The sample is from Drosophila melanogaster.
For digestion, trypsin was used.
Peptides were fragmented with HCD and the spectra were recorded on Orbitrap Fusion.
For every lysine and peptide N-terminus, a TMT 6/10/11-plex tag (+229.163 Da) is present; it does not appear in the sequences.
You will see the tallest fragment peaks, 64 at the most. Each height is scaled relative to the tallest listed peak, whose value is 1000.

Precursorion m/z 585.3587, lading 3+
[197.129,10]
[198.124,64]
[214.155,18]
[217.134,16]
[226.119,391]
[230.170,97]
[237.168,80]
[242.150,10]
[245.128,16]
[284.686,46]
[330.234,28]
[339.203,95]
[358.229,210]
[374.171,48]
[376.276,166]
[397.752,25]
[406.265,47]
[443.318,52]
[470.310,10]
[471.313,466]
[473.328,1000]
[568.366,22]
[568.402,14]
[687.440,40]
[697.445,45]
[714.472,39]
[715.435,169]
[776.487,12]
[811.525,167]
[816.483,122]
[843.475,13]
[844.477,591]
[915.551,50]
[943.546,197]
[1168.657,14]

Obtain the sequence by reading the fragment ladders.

The uncharged mass of the precursor at m/z 585.3587 (3+) is 1753.054 Da.

y ladder as read from the C-terminus, with water plus a proton (19.018) as the base:
y1 376.276: +357.258 = K(+229.16)
y2 473.328: +97.052 = P
y4 714.472: +241.144 = a gap that fits L/I + Q (order open)
y5 811.525: +97.053 = P
Delta mass, final y ion to intact peptide (MH+): 942.54 = an unread stretch

Series: b; read from: N-terminus; start: a proton (1.007):
b1 358.229: +357.222 = Q with the terminal +229.16
b2 471.313: +113.084 = L/I
b3 568.366: +97.053 = P
b4 715.435: +147.069 = F
b5 844.477: +129.042 = E
b6 943.546: +99.069 = V
b8 1168.657: +225.111 = a gap that fits P + Q (order open)
What remains between the final b ion and the whole peptide (MH+, less water)? 567.39 = an unread stretch

Between the cleavages of b 1168.657 and y 714.472, by the precursor mass: 128.06 = Q
Between the cleavages of b 1168.657 and y 473.328, by the precursor mass: 113.08 = L/I

Match = QLPFEVPQLPK, mass (calc.) = 1753.054 Da. Caveat: nothing in these steps tells L from I.

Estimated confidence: near certain
Fragment ions: {"197.13": "internal VP", "198.12": "internal PQ-CO", "214.16": "internal QL-CO", "217.13": "internal PF-CO", "226.12": "internal PQ", "230.17": "cleaved tag", "237.17": "y_2++", "242.15": "internal QL", "245.13": "internal PF", "330.23": "a_1", "339.20": "internal PQL", "358.23": "b_1", "374.17": "internal PFE", "376.28": "y_1", "397.75": "y_5-NH3++", "406.27": "y_5++", "443.32": "a_2", "471.31": "b_2", "473.33": "y_2", "568.37": "b_3", "568.40": "y_3-H2O", "687.44": "a_4", "697.45": "y_4-NH3", "714.47": "y_4", "715.44": "b_4", "811.53": "y_5", "816.48": "a_5", "844.48": "b_5", "915.55": "a_6", "943.55": "b_6", "1168.66": "b_8"}